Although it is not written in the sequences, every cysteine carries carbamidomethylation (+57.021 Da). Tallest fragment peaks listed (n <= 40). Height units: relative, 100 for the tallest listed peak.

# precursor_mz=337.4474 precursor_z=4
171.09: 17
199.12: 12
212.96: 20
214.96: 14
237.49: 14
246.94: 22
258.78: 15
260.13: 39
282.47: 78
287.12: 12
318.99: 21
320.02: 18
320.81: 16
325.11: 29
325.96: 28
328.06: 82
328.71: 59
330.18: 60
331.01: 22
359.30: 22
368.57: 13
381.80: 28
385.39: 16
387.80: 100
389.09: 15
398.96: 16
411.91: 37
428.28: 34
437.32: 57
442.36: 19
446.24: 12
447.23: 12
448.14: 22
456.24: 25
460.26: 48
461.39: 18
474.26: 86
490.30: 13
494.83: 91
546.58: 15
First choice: TKDGKPFVDVLK (prob. 0.90)
Modifications: none
Calculated monoisotopic mass: 1345.7606 Da
Precursor mass error: -0.0 ppm
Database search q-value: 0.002
Matched peaks: y2 (260.13), y3 (359.30), b7 2+ (387.80), b8 2+ (437.32), y4-H2O (456.24), y4 (474.26), b9 2+ (494.83)

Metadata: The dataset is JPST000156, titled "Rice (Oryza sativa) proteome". The sample material stems from Oryza sativa. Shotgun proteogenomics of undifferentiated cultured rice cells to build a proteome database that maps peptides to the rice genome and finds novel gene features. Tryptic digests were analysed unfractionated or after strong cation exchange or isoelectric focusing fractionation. Conditions of this sample: material: undifferentiated cultured cells; extract: tryptic digest. Protease used: trypsin. Mass spectrometer used: LTQ Orbitrap. Fragment masses are of low resolution, good to about 0.5 m/z.